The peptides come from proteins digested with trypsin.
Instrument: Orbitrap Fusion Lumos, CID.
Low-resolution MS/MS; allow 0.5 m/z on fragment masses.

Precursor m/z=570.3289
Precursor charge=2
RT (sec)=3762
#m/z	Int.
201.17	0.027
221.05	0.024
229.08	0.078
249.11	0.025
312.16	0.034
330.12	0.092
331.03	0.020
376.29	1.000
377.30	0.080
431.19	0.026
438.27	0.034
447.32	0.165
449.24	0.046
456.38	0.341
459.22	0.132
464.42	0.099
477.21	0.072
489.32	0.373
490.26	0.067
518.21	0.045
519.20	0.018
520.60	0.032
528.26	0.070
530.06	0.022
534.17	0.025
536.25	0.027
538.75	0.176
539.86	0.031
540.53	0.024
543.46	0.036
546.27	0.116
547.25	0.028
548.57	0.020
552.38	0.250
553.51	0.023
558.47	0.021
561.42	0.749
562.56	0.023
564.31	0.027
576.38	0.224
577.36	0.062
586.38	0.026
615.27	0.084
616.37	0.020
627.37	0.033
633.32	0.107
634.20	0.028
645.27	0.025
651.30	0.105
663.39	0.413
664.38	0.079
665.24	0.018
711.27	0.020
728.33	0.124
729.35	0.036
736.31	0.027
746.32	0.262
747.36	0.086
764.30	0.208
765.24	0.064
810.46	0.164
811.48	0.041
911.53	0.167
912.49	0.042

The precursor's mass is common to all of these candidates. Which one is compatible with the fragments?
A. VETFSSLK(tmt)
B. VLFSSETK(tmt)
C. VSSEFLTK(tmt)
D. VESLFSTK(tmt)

The answer is A. Number of matched b and y ions: 14 for A, 8 for B, 5 for C and 11 for D.

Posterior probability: 99%
Peak identities:
  376.29 y1 +K(tmt)
  489.32 y2 +L
  576.38 y3 +S
  663.39 y4 +S
  810.46 y5 +F
  911.53 y6 +T
  456.38 y6++
  229.08 b2 +VE
  330.12 b3 +T
  477.21 b4 +F
  564.31 b5 +S
  651.30 b6 +S
  764.30 b7 +L
  447.32 y6-H2O++
  312.16 b3-H2O
  459.22 b4-H2O
  546.27 b5-H2O
  633.32 b6-H2O
  746.32 b7-H2O
  201.17 a2
  449.24 a4
  536.25 a5
  736.31 a7
  561.42 prec-H2O++
  377.30 y1 M+1
  490.26 y2 M+1
  547.25 b5-H2O M+1
  577.36 y3 M+1
  634.20 b6-H2O M+1
  664.38 y4 M+1
  747.36 b7-H2O M+1
  765.24 b7 M+1
  811.48 y5 M+1
  912.49 y6 M+1